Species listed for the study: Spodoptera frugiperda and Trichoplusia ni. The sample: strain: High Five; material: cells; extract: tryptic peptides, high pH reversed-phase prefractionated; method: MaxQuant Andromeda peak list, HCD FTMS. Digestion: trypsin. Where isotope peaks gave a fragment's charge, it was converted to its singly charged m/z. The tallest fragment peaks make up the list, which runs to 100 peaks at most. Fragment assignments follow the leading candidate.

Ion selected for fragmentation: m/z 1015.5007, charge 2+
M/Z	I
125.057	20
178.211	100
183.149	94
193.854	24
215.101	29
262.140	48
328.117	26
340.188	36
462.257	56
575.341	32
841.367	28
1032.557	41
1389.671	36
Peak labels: y2+ +DK at 262.140; y4+ +SI at 462.257; y5+ +I at 575.341; y9+ at 1032.557; b2+ +VD at 215.101; int. PIE at 340.188
Likeliest peptide: VDSPIENNETNLEISIDK [90%]
Elemental formula: C85H140N22O35
Monoisotopic mass: 2028.9851 Da
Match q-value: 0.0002
Organism: Trichoplusia ni
Order not shown by the fragments: V1-D2, S3-E9, T10-E13, S15-I16, D17-K18